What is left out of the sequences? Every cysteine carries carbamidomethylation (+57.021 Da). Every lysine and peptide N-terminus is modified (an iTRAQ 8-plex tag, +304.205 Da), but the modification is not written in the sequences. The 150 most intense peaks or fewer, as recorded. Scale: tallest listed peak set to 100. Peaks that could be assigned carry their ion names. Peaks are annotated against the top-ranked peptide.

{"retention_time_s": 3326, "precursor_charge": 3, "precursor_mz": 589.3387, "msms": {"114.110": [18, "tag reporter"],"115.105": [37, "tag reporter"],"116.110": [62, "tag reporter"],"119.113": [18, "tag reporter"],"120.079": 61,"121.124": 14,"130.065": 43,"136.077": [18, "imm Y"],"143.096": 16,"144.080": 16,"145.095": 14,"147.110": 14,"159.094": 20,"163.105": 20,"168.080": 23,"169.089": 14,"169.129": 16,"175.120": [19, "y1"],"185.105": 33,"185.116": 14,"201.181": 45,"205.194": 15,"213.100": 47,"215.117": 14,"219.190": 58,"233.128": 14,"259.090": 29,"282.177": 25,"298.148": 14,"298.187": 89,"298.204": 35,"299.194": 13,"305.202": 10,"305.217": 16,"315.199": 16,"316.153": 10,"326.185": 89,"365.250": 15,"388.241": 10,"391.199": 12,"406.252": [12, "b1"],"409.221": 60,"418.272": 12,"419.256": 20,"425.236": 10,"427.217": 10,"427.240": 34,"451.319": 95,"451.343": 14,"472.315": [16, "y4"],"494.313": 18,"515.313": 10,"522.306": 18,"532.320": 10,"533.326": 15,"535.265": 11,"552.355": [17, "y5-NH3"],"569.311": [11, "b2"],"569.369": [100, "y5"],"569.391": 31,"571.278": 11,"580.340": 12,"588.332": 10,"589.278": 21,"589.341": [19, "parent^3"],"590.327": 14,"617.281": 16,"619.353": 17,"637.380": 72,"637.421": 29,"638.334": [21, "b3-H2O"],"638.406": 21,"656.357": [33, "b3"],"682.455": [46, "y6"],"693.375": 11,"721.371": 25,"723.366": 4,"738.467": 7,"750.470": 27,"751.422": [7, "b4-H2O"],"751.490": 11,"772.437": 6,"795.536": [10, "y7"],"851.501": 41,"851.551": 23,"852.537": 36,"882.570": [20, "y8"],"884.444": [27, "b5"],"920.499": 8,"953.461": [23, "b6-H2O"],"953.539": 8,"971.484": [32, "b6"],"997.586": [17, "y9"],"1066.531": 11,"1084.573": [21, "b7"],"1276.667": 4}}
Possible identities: {"TYSIDSLLPALLR": "99%"}
Mods: only the fixed ones
Formula: C74[13C]7H136N19[15N]O23
Calculated mass: 1765.0292 Da
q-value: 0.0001
Order taken from the database: A10-L12

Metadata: Sample organism: Arachis hypogaea. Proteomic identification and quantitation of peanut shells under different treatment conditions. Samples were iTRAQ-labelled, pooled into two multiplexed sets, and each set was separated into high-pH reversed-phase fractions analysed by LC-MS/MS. Recorded for this sample: run type: fraction series; material: shell; extract: high-pH reversed-phase peptide fraction; itraq channels: mixed treatment conditions. Proteins were cut into peptides with trypsin. Data acquired on TripleTOF 5600.